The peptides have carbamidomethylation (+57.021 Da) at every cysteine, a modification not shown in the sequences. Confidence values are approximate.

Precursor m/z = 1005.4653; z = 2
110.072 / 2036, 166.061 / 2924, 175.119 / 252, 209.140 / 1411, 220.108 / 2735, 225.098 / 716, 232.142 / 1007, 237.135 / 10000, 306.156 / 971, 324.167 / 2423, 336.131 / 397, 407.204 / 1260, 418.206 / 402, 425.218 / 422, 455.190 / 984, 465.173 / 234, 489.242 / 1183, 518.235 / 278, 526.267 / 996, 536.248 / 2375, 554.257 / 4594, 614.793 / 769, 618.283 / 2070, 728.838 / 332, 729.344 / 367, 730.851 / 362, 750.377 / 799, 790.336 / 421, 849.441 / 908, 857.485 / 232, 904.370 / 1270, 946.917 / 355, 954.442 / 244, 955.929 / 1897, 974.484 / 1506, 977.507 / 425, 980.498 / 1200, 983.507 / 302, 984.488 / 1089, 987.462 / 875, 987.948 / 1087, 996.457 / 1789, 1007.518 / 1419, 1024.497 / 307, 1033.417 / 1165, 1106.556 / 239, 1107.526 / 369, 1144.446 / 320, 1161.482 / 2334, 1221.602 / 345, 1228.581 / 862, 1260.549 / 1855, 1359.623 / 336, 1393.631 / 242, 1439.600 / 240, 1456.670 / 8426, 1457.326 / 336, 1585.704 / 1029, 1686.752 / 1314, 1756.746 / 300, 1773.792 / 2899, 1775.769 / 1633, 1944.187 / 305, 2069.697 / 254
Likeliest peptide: VHSTEPVVQENGDEAGEGR (prob. 0.99)
PTMs: none
Molecular formula: C81H128N26O34
Monoisotopic mass: 2008.9086 Da
Mass error: +3.7 ppm
Share of listed intensity explained: 75%
Protein: Vigilin (HDLBP, Q00341)
Protein's organism: Homo sapiens
Measured neutral mass: 2008.916 Da
Annotated peaks:
110.072 / 2036 = H immonium, 166.061 / 2924 = ?, 175.119 / 252 = y1, 209.140 / 1411 = a2, 220.108 / 2735 = ?, 225.098 / 716 = internal-HS, 232.142 / 1007 = y2, 237.135 / 10000 = b2, 306.156 / 971 = b3-H2O, 324.167 / 2423 = b3, 336.131 / 397 = ?, 407.204 / 1260 = b4-H2O, 418.206 / 402 = y4, 425.218 / 422 = b4, 455.190 / 984 = internal-HSTE, 465.173 / 234 = ?, 489.242 / 1183 = y5, 518.235 / 278 = ?, 526.267 / 996 = a5, 536.248 / 2375 = b5-H2O, 554.257 / 4594 = b5, 614.793 / 769 = ?, 618.283 / 2070 = y6, 728.838 / 332 = y14++, 729.344 / 367 = y14++ 13C, 730.851 / 362 = ?, 750.377 / 799 = b7, 790.336 / 421 = y8, 849.441 / 908 = b8, 857.485 / 232 = ?, 904.370 / 1270 = y9, 946.917 / 355 = y18-H2O++, 954.442 / 244 = ?, 955.929 / 1897 = y18++, 974.484 / 1506 = ?, 977.507 / 425 = b9, 980.498 / 1200 = ?, 983.507 / 302 = ?, 984.488 / 1089 = ?, 987.462 / 875 = ?, 987.948 / 1087 = ?, 996.457 / 1789 = prec-H2O++, 1007.518 / 1419 = ?, 1024.497 / 307 = ?, 1033.417 / 1165 = y10, 1106.556 / 239 = b10, 1107.526 / 369 = ?, 1144.446 / 320 = y11-NH3, 1161.482 / 2334 = y11, 1221.602 / 345 = ?, 1228.581 / 862 = ?, 1260.549 / 1855 = y12, 1359.623 / 336 = y13, 1393.631 / 242 = ?, 1439.600 / 240 = ?, 1456.670 / 8426 = y14, 1457.326 / 336 = ?, 1585.704 / 1029 = y15, 1686.752 / 1314 = y16, 1756.746 / 300 = y17-NH3, 1773.792 / 2899 = y17, 1775.769 / 1633 = ?, 1944.187 / 305 = ?, 2069.697 / 254 = ?

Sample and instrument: Sample origin: Homo sapiens. Recorded for this sample: material: cultured cells; method: SILAC triplex (light, medium, heavy), Q Exactive HCD DDA; mixed cell types: embryonic stem cells, embryonic stem cell-derived MSC, bone marrow-derived MSC; extract: nuclear protein fraction; fraction: 1. The fragments were produced by HCD.